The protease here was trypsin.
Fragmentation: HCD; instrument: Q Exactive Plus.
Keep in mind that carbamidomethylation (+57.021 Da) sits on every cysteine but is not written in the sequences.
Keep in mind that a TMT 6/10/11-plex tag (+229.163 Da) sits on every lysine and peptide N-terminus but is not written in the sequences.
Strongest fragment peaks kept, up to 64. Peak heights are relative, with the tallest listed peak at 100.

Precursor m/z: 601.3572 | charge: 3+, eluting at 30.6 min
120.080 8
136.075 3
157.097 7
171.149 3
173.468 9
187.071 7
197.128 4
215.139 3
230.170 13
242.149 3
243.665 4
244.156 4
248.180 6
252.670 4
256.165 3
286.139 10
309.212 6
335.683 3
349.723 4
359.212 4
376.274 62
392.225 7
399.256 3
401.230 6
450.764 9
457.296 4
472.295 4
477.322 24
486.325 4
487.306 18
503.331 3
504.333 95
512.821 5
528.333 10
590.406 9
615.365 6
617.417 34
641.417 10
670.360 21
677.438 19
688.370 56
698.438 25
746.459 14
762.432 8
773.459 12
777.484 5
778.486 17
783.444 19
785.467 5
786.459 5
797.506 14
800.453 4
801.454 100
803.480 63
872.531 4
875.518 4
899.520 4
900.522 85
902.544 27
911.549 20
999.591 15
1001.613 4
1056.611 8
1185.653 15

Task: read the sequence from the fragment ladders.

The 3+ precursor at m/z 601.3572 corresponds to a neutral mass of 1801.050 Da.

We read the y series from the C-terminus, starting from water plus a proton (19.018):
y1 376.274: +357.256 = K(+229.16)
y2 504.333: +128.059 = Q
y3 617.417: +113.084 = L/I
y4 746.459: +129.042 = E
y5 803.480: +57.021 = G
y6 902.544: +99.064 = V
y7 1001.613: +99.069 = V
Beyond the last y ion, up to the whole peptide (MH+): 800.44 = residues left unassigned

b ions read from the N-terminal end; the starting point is a proton (1.007):
b1 359.212: +358.205 = E with the terminal +229.16
b2 472.295: +113.083 = L/I
b4 688.370: +216.075 = a mass that would fit D + T, or E + S
b5 801.454: +113.084 = L/I
b6 900.522: +99.068 = V
b7 999.591: +99.069 = V
b8 1056.611: +57.020 = G
b9 1185.653: +129.042 = E
Going from the last b ion to the whole peptide (MH+ minus water): 598.39 = residues left unassigned

From these steps alone: EL<216.075>LVVGELQK. L is written for L/I.

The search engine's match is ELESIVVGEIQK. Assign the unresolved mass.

The gap of 216.075 is ES, calculated 216.075.
The peptide's calculated mass is 1801.060 Da.

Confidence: high, 99%
Labelled peaks:
int. VG: 157.097
int. GE: 187.071
intact tag: 230.170
int. IQ: 242.149
y2-NH3^2: 244.156
y2^2: 252.670
int. VVG: 256.165
int. VGE: 286.139
y3^2: 309.212
b1: 359.212
y1: 376.274
int. SIVV: 399.256
b2: 472.295
y2-H2O: 486.325
y2-NH3: 487.306
y2: 504.333
y3: 617.417
b4-H2O: 670.360
b4: 688.370
y4: 746.459
a5: 773.459
b5-H2O: 783.444
y5-H2O: 785.467
y5-NH3: 786.459
b5: 801.454
y5: 803.480
a6: 872.531
b6: 900.522
y6: 902.544
b7: 999.591
y7: 1001.613
b8: 1056.611
b9: 1185.653
Probably co-isolated: NIALGVNLTSLTK, charge 3, m/z 601.38; its peaks: b2 457.296, y2 477.322, b3 528.333, y3 590.406, b4 641.417, y4 677.438, b5 698.438, y5 778.486, b6 797.506, b7 911.549